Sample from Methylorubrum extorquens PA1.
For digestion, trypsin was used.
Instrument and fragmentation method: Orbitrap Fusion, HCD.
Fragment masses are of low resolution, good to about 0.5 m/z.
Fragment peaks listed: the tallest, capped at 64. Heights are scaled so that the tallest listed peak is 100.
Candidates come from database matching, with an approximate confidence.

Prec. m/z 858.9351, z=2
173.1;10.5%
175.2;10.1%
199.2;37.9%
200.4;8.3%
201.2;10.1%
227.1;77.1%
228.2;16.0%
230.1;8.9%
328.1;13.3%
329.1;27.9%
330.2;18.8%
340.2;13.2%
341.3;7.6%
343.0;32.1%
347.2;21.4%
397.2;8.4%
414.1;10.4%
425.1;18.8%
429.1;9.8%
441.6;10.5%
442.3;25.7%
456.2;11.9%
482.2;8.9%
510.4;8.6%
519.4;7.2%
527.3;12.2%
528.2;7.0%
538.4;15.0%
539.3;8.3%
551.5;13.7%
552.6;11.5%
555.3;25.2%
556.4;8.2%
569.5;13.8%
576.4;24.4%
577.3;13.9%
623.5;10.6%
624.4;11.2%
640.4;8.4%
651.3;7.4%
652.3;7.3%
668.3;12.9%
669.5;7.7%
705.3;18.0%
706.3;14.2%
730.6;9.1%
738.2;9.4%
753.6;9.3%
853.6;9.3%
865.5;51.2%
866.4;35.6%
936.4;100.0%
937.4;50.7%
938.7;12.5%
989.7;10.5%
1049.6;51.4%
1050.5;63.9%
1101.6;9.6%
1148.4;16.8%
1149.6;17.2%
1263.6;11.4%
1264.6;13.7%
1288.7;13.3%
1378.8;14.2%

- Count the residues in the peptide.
  It has 16 residues.

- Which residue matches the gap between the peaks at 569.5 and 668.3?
  Gap: 98.8 | Match: valine (V) | Residue mass: 99.1

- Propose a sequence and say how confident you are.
  1. LLLNDVLAC[+57.0215]EGGDATR [0.99]

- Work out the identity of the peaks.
  * 175.2 = y(1)
* 347.2 = y(3)
* 519.4 = y(5)
* 576.4 = y(6)
* 705.3 = y(7)
* 865.5 = y(8)
* 936.4 = y(9)
* 1049.6 = y(10)
* 1148.4 = y(11)
* 1263.6 = y(12)
* 227.1 = b(2)
* 340.2 = b(3)
* 569.5 = b(5)
* 668.3 = b(6)
* 329.1 = y(3)-H2O
* 551.5 = b(5)-H2O
* 651.3 = b(6)-NH3
* 199.2 = a(2)
* 640.4 = a(6)
* 753.6 = a(7)
* 866.4 = y(8) isotope
* 937.4 = y(9) isotope

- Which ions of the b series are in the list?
  b2, b3, b5 and b6.

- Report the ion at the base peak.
  The ion y(9) gives the peak at m/z 936.4; it corresponds to the last 9 residues (ACEGGDATR), charge 1+.

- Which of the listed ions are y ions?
  y1, y3, y5, y6, y7, y8, y9, y10, y11 and y12.

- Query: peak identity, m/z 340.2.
  Ion b(3) is the peak at m/z 340.2: the first 3 residues (LLL), charge 1+.